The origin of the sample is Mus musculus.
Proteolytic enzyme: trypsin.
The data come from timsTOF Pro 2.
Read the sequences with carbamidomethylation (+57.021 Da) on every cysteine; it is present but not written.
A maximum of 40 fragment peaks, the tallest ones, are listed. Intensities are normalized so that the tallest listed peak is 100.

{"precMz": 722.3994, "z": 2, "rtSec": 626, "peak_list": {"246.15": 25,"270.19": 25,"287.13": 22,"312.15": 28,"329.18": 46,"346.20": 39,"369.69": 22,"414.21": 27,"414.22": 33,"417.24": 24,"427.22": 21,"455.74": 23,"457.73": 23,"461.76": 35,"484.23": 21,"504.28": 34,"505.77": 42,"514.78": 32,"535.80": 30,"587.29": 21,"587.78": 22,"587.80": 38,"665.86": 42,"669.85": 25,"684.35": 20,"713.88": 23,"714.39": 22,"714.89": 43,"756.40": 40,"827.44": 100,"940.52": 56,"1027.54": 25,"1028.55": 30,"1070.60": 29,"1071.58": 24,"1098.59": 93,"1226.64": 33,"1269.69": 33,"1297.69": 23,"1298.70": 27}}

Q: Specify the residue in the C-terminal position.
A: It is lysine (K).

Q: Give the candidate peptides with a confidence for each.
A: LRQETQALSAQAK (99%)

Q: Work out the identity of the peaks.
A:
- 270.19: b2
- 329.18: y3-NH3
- 346.20: y3
- 369.69: b6-H2O²⁺
- 414.21: internal RQE
- 414.22: b7²⁺
- 417.24: y4
- 461.76: b8-H2O²⁺
- 504.28: y5
- 505.77: b9-NH3²⁺
- 514.78: y10-H2O²⁺
- 587.80: y11²⁺
- 665.86: y12²⁺
- 713.88: precursor-NH3²⁺
- 756.40: b6
- 827.44: b7
- 940.52: b8
- 1027.54: b9
- 1028.55: y10-H2O
- 1098.59: b10
- 1226.64: b11
- 1269.69: a12
- 1297.69: b12
- 1298.70: b12 13C

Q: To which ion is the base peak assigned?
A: m/z 827.44 = b7; the first 7 residues (LRQETQA), charge 1+.

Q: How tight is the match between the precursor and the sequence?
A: A theoretical m/z of 722.3993 puts the error at +0.1 ppm.